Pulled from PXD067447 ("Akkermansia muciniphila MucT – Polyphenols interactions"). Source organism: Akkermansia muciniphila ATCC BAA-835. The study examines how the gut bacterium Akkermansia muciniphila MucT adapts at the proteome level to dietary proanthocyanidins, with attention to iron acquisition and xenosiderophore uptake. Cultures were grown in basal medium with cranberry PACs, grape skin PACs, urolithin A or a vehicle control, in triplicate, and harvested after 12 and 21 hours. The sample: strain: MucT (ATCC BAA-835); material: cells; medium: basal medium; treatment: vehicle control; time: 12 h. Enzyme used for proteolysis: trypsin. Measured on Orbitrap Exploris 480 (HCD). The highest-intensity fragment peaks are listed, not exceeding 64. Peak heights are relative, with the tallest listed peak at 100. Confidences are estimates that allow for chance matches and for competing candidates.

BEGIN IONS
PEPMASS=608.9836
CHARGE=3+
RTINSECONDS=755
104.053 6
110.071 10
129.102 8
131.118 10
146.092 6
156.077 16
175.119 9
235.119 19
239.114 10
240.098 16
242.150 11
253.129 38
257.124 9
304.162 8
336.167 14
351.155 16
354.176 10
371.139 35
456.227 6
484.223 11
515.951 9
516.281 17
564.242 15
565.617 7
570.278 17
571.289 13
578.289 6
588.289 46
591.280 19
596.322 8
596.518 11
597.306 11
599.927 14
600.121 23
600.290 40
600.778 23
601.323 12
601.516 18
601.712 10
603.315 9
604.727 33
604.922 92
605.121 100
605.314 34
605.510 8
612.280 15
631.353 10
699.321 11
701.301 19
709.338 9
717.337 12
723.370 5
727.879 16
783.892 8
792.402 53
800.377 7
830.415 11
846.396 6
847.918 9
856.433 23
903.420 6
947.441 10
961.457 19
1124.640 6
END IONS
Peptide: LQEGERAKLVHMEER, confident, 99%
Modified residues: none
Chemical formula: C76H129N25O25S
Monoisotopic mass: 1823.9312 Da
Error: -1.2 ppm
Intensity explained: 22%
Backbone bonds with an ion: 8 of 14
From protein: Chaperone protein ClpB (clpB, B2UQD4)
Measured neutral mass: 1823.929 Da
Fragment annotation:
104.053: imm. M
110.071: imm. H
175.119: y1
242.150: b2
304.162: y2
351.155: y5^2
564.242: y4
571.289: y14^3
631.353: b11^2
701.301: y5
727.879: y12^2
783.892: y13-NH3^2
792.402: y13^2
800.377: y6
847.918: y14-NH3^2
856.433: y14^2
1124.640: b10
Apparently also in the isolation window: QQMLEPHTPH/2 at m/z 609.29, with y1 156.077, y2 253.129, b2 257.124, y3 354.176, y5 588.289, y7 830.415, y8 961.457